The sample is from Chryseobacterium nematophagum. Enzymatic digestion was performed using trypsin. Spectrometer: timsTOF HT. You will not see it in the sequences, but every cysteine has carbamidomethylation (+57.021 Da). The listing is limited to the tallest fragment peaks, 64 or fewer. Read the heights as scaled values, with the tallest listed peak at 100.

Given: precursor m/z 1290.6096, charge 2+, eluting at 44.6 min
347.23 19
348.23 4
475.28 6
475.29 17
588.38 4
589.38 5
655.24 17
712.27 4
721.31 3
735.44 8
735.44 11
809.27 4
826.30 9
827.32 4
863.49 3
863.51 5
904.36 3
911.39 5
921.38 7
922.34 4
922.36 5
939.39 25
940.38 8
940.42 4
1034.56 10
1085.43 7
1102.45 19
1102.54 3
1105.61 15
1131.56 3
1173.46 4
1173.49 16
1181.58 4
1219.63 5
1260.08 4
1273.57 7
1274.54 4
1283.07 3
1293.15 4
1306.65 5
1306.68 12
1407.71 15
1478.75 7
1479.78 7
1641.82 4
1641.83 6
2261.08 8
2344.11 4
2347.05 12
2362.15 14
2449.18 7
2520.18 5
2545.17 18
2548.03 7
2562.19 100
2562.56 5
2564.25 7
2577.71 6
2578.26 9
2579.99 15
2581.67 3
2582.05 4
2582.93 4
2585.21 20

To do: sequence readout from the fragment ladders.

The precursor ion (m/z 1290.6096, charge 2+) has a neutral mass of 2579.205 Da.

y series (read from the C-terminus; start 19.018, water plus a proton):
y ion 347.23: +328.21 = a gap, not read here
y ion 475.29: +128.06 = Q
y ion 588.38: +113.09 = L/I
y ion 735.44: +147.06 = F
y ion 863.49: +128.05 = Q
y ion 1034.56: +171.07 = a gap (could be G + N, in either order)
y ion 1105.61: +71.05 = A
y ion 1219.63: +114.02 = N
y ion 1407.71: +188.08 = a gap (could be G + M, or S + T, in either order)
y ion 1478.75: +71.04 = A
y ion 1641.82: +163.07 = Y
y ion 2261.08: +619.26 = a gap, not read here
y ion 2362.15: +101.07 = T
y ion 2449.18: +87.03 = S
From: last y ion; to: whole peptide (MH+); difference: 131.03 = M

b ladder (N-terminus first), start = proton (1.007):
b ion 655.24: +654.23 = a gap, not read here
b ion 712.27: +57.03 = G
b ion 826.30: +114.03 = N
b ion 939.39: +113.09 = L/I
b ion 1102.45: +163.06 = Y
b ion 1173.49: +71.04 = A
b ion 1274.54: +101.05 = T

b 655.24 plus y 2261.08 differs from the neutral mass plus two protons by 335.10 = a gap, not read here
b 1274.54 plus y 1219.63 differs from the neutral mass plus two protons by 87.05 = S

Partial sequence: MST<335.10>GNLYATSNA<171.07>QFLQ<328.21>. Read L as L or I.

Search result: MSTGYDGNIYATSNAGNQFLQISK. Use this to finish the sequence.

- GYD: calculated 335.112, observed 335.10
- GN: calculated 171.064, observed 171.07
- ISK: calculated 328.211, observed 328.21
Its calculated mass is 2579.196 Da, and the precursor gives 2579.205.

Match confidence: 0.99
Marked peaks: b9 (939.39), b10 (1102.45), y3 (347.23), y4 (475.29), b6 (655.24), b11 (1173.49), y13 (1407.71), y10 (1105.61), y22 (2362.15), b22 (2347.05), y12 (1306.68), y9 (1034.56), b8 (826.30), y21 (2261.08), y6 (735.44), y14 (1478.75), b10-NH3 (1085.43), b9-H2O (921.38), y23 (2449.18), b9-NH3 (922.36), a9 (911.39), y11 (1219.63), b7 (712.27), y5 (588.38), y22-H2O (2344.11), b8-NH3 (809.27), y15 (1641.82), y22(2+) (1181.58), b12 (1274.54), y7 (863.49), y20(2+) (1102.54)